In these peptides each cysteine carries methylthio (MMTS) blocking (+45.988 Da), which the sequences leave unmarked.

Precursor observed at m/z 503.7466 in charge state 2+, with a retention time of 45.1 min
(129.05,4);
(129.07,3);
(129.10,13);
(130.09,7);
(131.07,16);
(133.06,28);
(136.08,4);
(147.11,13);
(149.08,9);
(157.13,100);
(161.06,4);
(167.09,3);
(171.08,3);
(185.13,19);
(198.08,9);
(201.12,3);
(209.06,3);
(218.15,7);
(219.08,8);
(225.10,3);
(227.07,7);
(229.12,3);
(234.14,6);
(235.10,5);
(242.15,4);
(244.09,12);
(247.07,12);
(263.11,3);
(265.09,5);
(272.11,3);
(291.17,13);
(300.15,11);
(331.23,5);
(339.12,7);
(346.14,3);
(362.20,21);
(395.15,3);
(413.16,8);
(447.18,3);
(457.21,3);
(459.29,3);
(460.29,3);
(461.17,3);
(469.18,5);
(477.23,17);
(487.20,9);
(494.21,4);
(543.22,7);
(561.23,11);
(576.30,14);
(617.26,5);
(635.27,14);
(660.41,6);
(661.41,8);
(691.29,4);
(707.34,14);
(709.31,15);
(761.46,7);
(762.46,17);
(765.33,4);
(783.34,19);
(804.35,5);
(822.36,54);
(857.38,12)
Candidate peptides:
* AIDMVDAGSK, probability 99%
PTMs: none
Molecular formula: C41H71N11O16S
Calculated mass: 1005.4801 Da
Protein: 3'-phosphate/5'-hydroxy nucleic acid ligase (AXG93_93s1330, A0A176WT43)
Taxon: Marchantia polymorpha
Residues the ladder does not order: A1-I2
Assignments: {"int. AG": 129.07, "y(1)-H2O": 129.10, "y(1)-NH3": 130.09, "y(1)": 147.11, "a(2)": 157.13, "b(2)": 185.13, "int. ID-CO": 201.12, "int. DM-CO": 219.08, "int. ID": 229.12, "y(2)": 234.14, "int. DAG": 244.09, "int. DM": 247.07, "y(3)": 291.17, "b(3)": 300.15, "int. DMV": 346.14, "y(4)": 362.20, "int. DMVD": 461.17, "y(5)": 477.23, "y(6)": 576.30, "y(7)": 707.34, "y(8)-H2O": 804.35, "y(8)": 822.36}

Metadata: Taxonomy: Marchantia polymorpha. The sample was digested using trypsin. Fragmentation by HCD; spectra measured on Orbitrap Exploris 480.